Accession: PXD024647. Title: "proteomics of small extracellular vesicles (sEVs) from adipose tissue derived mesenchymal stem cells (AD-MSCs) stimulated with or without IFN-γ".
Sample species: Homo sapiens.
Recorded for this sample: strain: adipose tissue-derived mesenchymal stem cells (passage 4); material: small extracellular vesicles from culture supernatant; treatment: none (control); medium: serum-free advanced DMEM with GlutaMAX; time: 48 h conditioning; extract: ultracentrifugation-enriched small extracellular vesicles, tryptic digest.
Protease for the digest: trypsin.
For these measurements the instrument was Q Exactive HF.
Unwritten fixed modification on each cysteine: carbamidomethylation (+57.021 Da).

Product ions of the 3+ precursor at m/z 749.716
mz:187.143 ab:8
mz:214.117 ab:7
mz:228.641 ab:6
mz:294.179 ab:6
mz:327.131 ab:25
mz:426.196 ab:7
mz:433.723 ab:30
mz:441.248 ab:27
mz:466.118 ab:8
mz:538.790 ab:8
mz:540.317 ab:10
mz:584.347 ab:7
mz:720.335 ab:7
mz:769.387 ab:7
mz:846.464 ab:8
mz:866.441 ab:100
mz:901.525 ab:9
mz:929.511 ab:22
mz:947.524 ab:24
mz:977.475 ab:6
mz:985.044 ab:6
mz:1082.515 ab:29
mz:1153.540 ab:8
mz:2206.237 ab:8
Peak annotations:
214.117 → b2
294.179 → y2
327.131 → PND internal
426.196 → PNDV internal
433.723 → y7^2
441.248 → y3
538.790 → b9-18^2
540.317 → y4
584.347 → b5
720.335 → PNDVFF internal
769.387 → y6
846.464 → b7
866.441 → y7
929.511 → b8-18
947.524 → b8
977.475 → b17^2
1082.515 → y9
1153.540 → y10
Top hit: VNIKEVYTFASEPNDVFFK
Est. probability: 99%
Modifications: none
Elemental formula: C106H155N23O31
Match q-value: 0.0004
Organism: Homo sapiens
Neutral mass: 2246.126 Da
Residues whose order the peaks leave open: V1-N2, I3-E5, V6-Y7, S11-E12, N14-D15, F18-K19